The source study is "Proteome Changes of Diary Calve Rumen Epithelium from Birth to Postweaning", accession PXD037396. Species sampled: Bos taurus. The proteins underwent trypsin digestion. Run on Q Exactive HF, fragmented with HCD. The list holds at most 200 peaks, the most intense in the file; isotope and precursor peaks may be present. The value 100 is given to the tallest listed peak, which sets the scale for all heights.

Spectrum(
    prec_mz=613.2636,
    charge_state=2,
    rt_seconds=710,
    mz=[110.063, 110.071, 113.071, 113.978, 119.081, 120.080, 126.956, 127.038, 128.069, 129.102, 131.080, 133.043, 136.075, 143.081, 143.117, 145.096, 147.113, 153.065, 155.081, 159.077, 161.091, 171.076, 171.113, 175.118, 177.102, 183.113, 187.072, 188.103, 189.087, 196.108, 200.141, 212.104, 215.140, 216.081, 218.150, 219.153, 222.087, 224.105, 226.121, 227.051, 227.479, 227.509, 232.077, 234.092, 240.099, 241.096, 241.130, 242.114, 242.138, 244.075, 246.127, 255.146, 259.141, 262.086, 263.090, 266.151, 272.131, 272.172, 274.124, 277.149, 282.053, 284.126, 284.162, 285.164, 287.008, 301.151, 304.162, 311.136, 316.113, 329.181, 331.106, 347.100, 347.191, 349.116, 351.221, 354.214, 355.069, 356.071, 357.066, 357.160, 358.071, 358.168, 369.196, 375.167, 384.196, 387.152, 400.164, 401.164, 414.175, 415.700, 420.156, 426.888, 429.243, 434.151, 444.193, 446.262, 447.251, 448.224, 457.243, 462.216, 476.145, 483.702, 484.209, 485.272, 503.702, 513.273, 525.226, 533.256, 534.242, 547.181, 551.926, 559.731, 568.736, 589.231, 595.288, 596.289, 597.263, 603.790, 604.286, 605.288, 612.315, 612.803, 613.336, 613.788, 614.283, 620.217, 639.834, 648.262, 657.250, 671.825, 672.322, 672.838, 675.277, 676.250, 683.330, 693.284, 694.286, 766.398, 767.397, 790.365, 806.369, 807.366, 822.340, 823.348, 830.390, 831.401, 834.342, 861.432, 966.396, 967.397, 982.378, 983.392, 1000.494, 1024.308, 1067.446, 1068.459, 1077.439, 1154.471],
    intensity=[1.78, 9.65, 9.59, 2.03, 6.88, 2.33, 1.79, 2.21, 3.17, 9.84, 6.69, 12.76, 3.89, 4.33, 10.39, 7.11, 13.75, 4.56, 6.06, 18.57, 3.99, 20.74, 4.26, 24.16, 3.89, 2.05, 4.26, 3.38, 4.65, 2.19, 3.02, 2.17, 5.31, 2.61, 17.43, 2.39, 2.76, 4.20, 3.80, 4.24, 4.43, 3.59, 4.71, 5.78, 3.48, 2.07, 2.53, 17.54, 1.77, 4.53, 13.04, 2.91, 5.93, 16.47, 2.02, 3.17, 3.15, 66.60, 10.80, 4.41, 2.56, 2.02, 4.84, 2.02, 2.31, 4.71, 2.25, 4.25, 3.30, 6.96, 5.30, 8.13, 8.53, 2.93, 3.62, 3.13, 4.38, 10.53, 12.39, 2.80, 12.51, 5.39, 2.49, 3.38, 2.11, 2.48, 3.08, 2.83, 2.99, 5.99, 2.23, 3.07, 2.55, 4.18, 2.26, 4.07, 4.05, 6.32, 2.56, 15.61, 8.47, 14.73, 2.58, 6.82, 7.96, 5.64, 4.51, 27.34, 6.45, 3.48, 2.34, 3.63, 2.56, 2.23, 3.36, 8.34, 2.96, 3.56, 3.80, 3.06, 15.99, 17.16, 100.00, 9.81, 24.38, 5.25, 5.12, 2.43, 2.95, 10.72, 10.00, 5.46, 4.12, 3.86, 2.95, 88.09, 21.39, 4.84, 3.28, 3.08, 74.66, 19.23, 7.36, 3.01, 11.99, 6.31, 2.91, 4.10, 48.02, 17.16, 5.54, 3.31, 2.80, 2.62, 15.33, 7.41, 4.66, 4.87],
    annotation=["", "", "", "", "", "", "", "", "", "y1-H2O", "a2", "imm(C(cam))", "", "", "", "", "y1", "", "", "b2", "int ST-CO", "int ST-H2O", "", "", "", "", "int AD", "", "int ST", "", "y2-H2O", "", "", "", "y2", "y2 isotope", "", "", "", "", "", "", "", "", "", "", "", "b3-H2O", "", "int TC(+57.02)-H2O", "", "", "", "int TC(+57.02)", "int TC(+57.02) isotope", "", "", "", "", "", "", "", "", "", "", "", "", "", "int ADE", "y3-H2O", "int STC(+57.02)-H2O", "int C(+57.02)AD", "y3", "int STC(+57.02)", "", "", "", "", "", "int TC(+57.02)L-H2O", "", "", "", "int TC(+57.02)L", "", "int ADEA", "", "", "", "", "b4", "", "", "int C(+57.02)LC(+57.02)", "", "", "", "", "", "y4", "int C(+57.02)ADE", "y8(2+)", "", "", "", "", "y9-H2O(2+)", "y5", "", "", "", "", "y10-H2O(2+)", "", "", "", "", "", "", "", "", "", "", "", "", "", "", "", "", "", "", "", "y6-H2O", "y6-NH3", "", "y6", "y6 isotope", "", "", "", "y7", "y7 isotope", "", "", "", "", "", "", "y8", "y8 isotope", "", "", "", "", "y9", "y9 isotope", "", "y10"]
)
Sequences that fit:
* ASTC(+57.02)LC(+57.02)ADEAK (confident)
Mods: carbamidomethylation on C4 and carbamidomethylation on C6 | Precursor error: +1.0 ppm | Explained intensity: 44% | Cleavages seen: 10 of 10 | Species: Bos taurus | Order taken from the database: none